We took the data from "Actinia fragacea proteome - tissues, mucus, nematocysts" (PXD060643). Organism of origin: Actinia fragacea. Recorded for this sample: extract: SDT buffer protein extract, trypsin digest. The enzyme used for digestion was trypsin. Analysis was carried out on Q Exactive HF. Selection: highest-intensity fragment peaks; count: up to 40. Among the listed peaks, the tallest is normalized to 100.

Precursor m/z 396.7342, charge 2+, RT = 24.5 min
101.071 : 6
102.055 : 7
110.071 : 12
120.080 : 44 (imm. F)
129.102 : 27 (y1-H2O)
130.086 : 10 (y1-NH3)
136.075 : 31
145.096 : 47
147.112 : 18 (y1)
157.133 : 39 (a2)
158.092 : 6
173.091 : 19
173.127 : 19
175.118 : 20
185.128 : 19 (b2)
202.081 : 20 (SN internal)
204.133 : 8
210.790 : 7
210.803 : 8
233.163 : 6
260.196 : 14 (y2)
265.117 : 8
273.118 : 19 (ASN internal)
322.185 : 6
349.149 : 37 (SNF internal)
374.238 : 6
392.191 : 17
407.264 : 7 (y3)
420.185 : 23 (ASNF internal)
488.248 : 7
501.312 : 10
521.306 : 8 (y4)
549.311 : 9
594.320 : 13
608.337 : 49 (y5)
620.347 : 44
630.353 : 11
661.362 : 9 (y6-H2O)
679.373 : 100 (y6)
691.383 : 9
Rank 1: IASNFIK
How sure: likely, 70%
Could also be: IANSFIK (long shot, 25%)
Neutral mass: 791.454 Da